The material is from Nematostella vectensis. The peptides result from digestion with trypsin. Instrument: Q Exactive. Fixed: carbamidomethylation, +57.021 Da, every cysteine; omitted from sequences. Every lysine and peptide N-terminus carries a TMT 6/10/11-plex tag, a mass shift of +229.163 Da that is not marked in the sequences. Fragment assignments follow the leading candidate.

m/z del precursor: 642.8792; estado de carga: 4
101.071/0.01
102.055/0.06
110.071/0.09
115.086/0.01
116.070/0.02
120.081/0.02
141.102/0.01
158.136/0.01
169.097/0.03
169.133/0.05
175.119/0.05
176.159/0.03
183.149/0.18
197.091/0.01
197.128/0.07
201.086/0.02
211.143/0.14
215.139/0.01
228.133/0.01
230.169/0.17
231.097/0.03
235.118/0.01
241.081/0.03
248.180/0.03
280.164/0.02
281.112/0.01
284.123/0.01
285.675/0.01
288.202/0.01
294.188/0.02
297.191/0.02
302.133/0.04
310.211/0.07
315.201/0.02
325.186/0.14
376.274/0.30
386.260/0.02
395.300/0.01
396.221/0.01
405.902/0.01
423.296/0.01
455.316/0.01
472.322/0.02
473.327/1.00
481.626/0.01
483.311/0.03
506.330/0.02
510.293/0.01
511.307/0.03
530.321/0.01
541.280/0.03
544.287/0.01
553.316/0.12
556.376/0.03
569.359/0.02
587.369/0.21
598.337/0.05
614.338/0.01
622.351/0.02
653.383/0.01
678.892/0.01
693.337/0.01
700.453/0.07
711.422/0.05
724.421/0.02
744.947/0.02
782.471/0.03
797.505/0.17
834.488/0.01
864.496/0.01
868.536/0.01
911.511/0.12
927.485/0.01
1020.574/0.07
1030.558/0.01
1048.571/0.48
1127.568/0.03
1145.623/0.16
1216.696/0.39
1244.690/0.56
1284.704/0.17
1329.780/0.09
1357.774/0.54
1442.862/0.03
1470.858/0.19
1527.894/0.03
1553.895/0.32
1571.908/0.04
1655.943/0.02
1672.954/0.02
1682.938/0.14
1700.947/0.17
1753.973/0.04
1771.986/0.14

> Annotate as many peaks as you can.
102.055 E immonium | 110.071 H immonium | 141.102 internal AP-CO | 169.097 internal AP | 169.133 internal PV-CO | 183.149 internal PL-CO | 197.128 internal PV | 201.086 internal EA | 211.143 internal PL | 215.139 internal LT | 228.133 internal LN | 230.169 whole tag | 231.097 internal TE | 235.118 internal HP | 284.123 internal TEA-H2O | 285.675 y3-NH3²⁺ | 294.188 y3²⁺ | 302.133 internal TEA | 310.211 internal PVL | 325.186 internal PLN | 376.274 y1 | 396.221 internal APLN | 423.296 internal PVLL | 455.316 y2-H2O | 473.327 y2 | 556.376 b3 | 569.359 y3-H2O | 587.369 y3 | 614.338 b9-NH3²⁺ | 653.383 internal PVLLTE | 700.453 y4 | 782.471 b5 | 797.505 y5 | 868.536 y6 | 911.511 b6 | 1020.574 a7 | 1030.558 b7-H2O | 1048.571 b7 | 1145.623 b8 | 1216.696 a9 | 1244.690 b9 | 1329.780 a10 | 1357.774 b10 | 1442.862 a11 | 1470.858 b11 | 1553.895 b12-H2O | 1571.908 b12 | 1672.954 a13 | 1682.938 b13-H2O | 1700.947 b13 | 1753.973 b14-H2O | 1771.986 b14

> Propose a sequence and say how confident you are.
RVAPEEHPVLLTEAPLNPK
Match confidence: 99%
Alternative assignments: n/a

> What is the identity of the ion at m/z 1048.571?
The signal at m/z 1048.571 corresponds to b7, namely the first 7 residues (RVAPEEH), charge 1+.

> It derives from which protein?
Uncharacterized protein (NEMVEDRAFT_v1g188243, A7SCN8), residues 96 to 114 (not unique: other genes encoding it, 5).